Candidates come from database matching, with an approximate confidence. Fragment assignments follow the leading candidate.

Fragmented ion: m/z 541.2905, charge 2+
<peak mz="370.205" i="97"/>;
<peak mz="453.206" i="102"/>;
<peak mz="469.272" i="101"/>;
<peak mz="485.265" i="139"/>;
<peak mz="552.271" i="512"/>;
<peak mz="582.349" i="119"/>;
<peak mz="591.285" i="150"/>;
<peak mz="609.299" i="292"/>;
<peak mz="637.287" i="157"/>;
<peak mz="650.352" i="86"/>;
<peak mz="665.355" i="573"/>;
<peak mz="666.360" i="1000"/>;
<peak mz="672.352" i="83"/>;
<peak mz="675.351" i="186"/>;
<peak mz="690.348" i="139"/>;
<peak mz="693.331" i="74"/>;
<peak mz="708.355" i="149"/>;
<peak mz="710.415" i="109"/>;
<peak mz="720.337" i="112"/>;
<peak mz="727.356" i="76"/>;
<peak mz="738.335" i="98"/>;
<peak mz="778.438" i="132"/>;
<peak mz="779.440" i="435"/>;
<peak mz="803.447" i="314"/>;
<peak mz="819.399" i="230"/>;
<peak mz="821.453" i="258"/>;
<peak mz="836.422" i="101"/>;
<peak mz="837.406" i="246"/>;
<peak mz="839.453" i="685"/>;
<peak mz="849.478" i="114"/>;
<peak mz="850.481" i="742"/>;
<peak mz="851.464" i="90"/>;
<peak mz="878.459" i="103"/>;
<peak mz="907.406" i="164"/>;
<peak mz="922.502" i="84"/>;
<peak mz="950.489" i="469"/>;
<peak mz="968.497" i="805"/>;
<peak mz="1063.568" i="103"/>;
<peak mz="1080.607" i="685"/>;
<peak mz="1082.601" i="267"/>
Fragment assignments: 968.50 -> y8 | 839.45 -> y7 | 950.49 -> b8 | 821.45 -> y7-H2O | 675.35 -> b6 | 485.27 -> b4-H2O | 922.50 -> a8
Peptide call: LEFLATFQL (prob. 80%); alternatively IEEQLHTVL (prob. 5%); alternatively none of these (prob. 15%)
Observed mass: 1080.566 Da
Likely co-fragmented peptide: ETALLVDRY (2+), giving 453.21 -> y3 | 552.27 -> y4 | 665.36 -> y5 | 778.44 -> y6 | 849.48 -> y7

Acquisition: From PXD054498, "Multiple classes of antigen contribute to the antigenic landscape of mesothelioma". The sample was sourced from Homo sapiens. Recorded for this sample: material: pleural effusion cells; clinical group: epithelioid malignant pleural mesothelioma; extract: HLA class I peptides (W6/32 immunoprecipitation). A protease was not used on the sample before the peptides were measured. What were the spectra measured on? Bruker Daltonics timsTOF series.